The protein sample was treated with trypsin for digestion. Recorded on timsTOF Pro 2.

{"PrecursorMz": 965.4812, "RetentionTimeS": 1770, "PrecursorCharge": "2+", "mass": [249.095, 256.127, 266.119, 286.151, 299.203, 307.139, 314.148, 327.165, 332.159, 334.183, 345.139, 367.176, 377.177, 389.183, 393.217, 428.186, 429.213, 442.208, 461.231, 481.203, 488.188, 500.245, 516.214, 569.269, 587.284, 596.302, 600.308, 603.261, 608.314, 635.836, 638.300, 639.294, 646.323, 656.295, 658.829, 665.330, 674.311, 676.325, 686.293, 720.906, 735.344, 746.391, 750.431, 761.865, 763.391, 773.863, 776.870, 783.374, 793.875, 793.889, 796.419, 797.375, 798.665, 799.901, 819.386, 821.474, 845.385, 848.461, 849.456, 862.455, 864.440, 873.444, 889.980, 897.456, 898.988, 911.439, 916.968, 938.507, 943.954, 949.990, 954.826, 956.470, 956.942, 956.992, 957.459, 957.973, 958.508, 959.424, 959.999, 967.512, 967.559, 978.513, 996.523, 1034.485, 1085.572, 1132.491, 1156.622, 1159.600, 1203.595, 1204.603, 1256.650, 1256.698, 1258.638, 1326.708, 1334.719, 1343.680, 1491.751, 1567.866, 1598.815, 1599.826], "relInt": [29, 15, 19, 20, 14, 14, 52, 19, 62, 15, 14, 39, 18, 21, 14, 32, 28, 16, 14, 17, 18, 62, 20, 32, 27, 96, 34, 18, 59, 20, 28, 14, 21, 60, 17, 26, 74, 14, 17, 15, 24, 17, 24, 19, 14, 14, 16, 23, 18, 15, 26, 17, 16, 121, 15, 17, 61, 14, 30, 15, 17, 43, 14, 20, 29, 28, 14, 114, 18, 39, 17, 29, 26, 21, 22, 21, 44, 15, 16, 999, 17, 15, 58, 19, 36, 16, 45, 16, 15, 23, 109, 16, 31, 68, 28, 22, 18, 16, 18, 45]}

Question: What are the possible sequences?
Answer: PSFPASSPYVTTVGGTSFK (99%)

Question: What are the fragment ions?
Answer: 256.127 (int. PAS), 314.148 (b3-H2O), 332.159 (b3), 429.213 (b4), 500.245 (b5), 569.269 (b6-H2O), 587.284 (b6), 596.302 (y6), 646.323 (a7), 656.295 (b7-H2O), 674.311 (b7), 796.419 (y8), 799.901 (y16²⁺), 864.440 (y17-H2O²⁺), 873.444 (y17²⁺), 897.456 (y9), 916.968 (y18²⁺), 956.470 (parent-H2O²⁺), 978.513 (y10-H2O), 996.523 (y10), 1159.600 (y11), 1256.650 (y12), 1343.680 (y13), 1598.815 (y16)

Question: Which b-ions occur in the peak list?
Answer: b3, b4, b5, b6 and b7.

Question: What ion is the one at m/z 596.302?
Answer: m/z: 596.302 | Ion: y6 | Description: the last 6 residues (GGTSFK), charge 1+

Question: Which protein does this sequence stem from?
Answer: Tripeptidyl-peptidase 1 (Tpp1, O89023), residues 375 to 393 (other genes whose proteins hold it: 1).